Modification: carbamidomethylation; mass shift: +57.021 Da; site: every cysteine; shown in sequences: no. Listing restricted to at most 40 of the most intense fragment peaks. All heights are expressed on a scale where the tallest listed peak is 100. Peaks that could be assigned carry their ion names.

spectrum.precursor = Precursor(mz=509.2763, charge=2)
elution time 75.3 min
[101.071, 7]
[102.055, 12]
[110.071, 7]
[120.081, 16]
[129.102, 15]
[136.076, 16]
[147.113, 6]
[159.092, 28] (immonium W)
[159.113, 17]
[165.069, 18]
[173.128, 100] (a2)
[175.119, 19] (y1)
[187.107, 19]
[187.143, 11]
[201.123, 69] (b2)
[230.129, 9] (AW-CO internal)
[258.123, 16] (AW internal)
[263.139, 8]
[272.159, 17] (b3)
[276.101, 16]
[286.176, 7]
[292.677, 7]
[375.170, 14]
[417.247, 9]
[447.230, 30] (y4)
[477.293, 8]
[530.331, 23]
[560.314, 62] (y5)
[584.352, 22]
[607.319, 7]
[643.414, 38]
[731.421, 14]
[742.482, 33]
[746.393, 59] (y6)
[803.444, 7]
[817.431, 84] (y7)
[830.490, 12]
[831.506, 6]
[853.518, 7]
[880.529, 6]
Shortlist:
- SLAWLNSAR: 99%
Modified residues: none; Chemical formula: C45H72N14O13; Monoisotopic mass: 1016.5403 Da; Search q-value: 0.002; Neutral mass: 1016.538 Da
Probably mixed in: M(ox)QVILLER (2+), giving b2 276.10, b3 375.17, y3 417.25, y4 530.33, y5 643.41, y6 742.48

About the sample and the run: The proteins underwent trypsin digestion. For these measurements the instrument was Orbitrap Exploris 480 and fragmentation was done by HCD.